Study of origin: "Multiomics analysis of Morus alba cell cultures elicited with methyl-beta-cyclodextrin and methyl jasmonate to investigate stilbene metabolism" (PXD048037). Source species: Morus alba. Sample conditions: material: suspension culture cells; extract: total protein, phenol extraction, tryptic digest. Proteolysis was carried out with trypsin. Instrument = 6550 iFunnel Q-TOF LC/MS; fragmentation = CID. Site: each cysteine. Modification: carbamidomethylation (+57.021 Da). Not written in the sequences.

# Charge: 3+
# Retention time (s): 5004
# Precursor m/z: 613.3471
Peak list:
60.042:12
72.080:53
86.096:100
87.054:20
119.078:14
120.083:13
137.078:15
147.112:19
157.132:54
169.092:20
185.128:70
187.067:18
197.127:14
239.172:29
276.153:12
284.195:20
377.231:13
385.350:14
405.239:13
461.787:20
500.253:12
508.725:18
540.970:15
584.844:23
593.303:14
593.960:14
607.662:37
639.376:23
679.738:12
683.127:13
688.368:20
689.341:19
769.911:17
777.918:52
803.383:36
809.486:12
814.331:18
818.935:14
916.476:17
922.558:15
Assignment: ALVPLSEVLINNGELEK, near certain
Chemical formula: C82H140N20O27 | Mass error: -0.1 ppm | Explained intensity: 60% | Protein: C2 domain-containing protein (L484_009515, W9RCA0) | Residues: 145-161 | Specificity: one end was not made by the enzyme | Order taken from the database: A1-L2, P4-V8, N12-L15
Assignments:
72.080: imm. V
86.096: imm. L/I
87.054: imm. N
147.112: y_1
157.132: a_2
185.128: b_2
197.127: int VP
276.153: y_2
284.195: b_3
607.662: precursor-NH3+++
689.341: y_6
777.918: y_14++
803.383: y_7
809.486: b_8
818.935: y_15-NH3++
916.476: y_8
922.558: b_9